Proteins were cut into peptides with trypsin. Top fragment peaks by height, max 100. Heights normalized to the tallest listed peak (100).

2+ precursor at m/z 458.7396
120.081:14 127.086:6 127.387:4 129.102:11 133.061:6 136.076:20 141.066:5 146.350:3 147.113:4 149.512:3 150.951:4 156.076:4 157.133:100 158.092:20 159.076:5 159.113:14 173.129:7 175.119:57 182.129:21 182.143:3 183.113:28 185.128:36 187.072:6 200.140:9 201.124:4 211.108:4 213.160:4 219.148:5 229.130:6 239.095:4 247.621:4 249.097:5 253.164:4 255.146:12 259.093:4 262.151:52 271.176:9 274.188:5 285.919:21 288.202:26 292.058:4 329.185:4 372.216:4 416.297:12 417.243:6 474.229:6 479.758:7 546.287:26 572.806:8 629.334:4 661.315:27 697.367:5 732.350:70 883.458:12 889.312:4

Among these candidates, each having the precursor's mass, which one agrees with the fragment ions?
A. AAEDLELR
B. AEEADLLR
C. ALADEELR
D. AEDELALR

C

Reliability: 0.99
Fragment ions:
157.133,a2
158.092,y1-NH3
159.076,int(AD-CO)
175.119,y1
185.128,b2
187.072,int(AD)
259.093,int(EE)
271.176,y2-NH3
288.202,y2
417.243,y3
546.287,y4
661.315,y5
732.350,y6